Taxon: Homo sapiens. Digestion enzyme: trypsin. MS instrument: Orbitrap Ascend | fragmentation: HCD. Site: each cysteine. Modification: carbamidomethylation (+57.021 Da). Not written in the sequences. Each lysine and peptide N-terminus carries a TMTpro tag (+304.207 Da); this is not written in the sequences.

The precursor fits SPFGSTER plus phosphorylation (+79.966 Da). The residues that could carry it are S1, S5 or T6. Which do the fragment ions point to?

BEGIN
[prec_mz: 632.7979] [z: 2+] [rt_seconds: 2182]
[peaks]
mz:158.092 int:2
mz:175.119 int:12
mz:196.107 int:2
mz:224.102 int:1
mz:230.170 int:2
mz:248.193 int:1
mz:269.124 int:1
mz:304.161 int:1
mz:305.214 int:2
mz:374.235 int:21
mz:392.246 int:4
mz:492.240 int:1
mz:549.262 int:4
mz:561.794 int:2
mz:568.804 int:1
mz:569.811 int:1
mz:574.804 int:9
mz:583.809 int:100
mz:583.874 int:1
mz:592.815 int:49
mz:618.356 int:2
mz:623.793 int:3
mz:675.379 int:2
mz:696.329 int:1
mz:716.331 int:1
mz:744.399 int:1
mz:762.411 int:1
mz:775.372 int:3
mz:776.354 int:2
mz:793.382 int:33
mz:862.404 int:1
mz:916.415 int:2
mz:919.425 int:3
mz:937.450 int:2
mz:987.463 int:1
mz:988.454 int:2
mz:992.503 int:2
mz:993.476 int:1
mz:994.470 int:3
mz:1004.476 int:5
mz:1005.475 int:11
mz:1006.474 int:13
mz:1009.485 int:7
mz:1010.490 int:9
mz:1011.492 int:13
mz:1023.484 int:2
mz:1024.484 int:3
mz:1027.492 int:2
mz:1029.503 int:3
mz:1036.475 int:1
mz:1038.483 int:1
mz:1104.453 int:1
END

Agreement with y4 at 492.240, y5 at 549.262 and y7 at 793.382 is found for S1 but not for S5. It is S1, and not T6, that fits y4 at 492.240, y5 at 549.262 and y7 at 793.382. Site assignment: S1 (S(ph)PFGSTER).

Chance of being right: 0.99
Annotated peaks: 175.119 -> y1, 304.161 -> y2, 492.240 -> y4, 549.262 -> y5, 696.329 -> y6, 793.382 -> y7, 716.331 -> b3, 158.092 -> y1-NH3, 775.372 -> y7-H2O, 776.354 -> y7-NH3, 618.356 -> b3-H3PO4, 675.379 -> b4-H3PO4, 762.411 -> b5-H3PO4, 992.503 -> b7-H3PO4, 583.809 -> prec-H3PO4++, 623.793 -> prec-H2O++, 305.214 -> intact tag